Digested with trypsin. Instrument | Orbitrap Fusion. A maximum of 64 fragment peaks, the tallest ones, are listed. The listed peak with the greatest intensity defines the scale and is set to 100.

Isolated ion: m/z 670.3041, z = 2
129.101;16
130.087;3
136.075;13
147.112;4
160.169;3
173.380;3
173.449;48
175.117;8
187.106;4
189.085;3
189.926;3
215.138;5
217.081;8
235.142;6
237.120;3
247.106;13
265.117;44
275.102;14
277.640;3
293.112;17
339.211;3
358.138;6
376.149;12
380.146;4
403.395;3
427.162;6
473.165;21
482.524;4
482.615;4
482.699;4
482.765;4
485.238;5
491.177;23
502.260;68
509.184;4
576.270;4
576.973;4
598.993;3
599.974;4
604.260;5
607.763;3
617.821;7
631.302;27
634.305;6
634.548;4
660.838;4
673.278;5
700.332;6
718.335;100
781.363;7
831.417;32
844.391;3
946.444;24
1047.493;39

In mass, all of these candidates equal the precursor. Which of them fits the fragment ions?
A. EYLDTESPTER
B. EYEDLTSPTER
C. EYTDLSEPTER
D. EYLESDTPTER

C

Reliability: almost certain, 99%
Matched peaks: 136.075 (immonium Y), 175.117 (y1), 189.085 (TD-28 internal), 217.081 (TD internal), 265.117 (a2), 275.102 (b2-18), 293.112 (b2), 376.149 (b3-18), 380.146 (YTD internal), 485.238 (y4-17), 491.177 (b4-18), 502.260 (y4), 509.184 (b4), 604.260 (b5-18), 631.302 (y5), 718.335 (y6), 831.417 (y7), 946.444 (y8), 1047.493 (y9)